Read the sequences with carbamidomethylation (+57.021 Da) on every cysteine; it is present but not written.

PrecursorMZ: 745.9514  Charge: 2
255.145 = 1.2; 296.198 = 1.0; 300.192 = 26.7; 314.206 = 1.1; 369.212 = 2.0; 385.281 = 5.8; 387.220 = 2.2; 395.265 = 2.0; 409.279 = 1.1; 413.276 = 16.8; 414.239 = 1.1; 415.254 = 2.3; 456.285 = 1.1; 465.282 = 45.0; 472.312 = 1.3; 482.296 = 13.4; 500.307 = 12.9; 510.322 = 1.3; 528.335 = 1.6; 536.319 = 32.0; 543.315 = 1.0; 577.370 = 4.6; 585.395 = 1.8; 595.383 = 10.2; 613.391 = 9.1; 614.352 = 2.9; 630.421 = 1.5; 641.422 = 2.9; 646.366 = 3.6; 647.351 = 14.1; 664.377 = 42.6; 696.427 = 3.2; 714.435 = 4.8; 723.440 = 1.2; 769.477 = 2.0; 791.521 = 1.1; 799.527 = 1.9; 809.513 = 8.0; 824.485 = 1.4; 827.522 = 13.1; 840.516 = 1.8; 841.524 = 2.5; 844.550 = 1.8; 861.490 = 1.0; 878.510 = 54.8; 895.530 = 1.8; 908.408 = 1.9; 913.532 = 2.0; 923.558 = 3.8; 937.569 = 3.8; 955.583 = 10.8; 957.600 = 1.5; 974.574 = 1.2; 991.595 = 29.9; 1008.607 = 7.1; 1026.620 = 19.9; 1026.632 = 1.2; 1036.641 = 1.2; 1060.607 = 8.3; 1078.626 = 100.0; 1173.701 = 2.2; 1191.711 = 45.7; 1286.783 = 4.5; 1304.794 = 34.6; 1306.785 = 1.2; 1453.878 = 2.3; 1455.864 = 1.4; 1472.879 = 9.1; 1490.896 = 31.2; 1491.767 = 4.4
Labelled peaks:
- y9, 1078.626
- y7, 878.510
- y10, 1191.711
- y4, 465.282
- y6, 664.377
- y11, 1304.794
- y5, 536.319
- p, 1490.896
- y8, 991.595
- b3, 300.192
- b9, 1026.620
- b4, 413.276
- y6-NH3, 647.351
- b5-H2O, 482.296
- b7, 827.522
- b5, 500.307
- b8, 955.583
- b6-H2O, 595.383
- b6, 613.391
- y9-H2O, 1060.607
- b7-H2O, 809.513
- b9-H2O, 1008.607
- a4, 385.281
- y11-H2O, 1286.783
- b8-H2O, 937.569
- SLK(+86.04) internal, 415.254
- y10-H2O, 1173.701
- b4-H2O, 395.265
- a7, 799.527
- a6, 585.395
- ISLK(+86.04) internal, 528.335
- a5, 472.312
- y2, 255.145
- y8-NH3, 974.574
- LK(+86.04)Q internal, 456.285
- LIS internal, 314.206
- SLK(+86.04)Q internal, 543.315
- y7-NH3, 861.490
- LIS-H2O internal, 296.198
Putative peptide: SVLISLK(+86.04)QAPLVH (confidence 0.90)
Mods: hydroxyisobutyrylation on K7
Formula: C69H119N17O19
Monoisotopic mass: 1489.8868 Da
Precursor error: +1.0 ppm
Intensity explained: 89%
Bonds covered: 9 of 12
Protein match: Clathrin light chain A (Clta, O08585)
Species: Mus musculus
Observed mass: 1489.888 Da

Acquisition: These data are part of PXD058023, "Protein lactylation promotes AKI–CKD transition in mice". Taxonomy: Mus musculus. Sample details: material: kidney. The proteins were cleaved with trypsin. Recorded on timsTOF Pro. Fragment m/z values are singly charged equivalents where a charge could be assigned, and as recorded otherwise.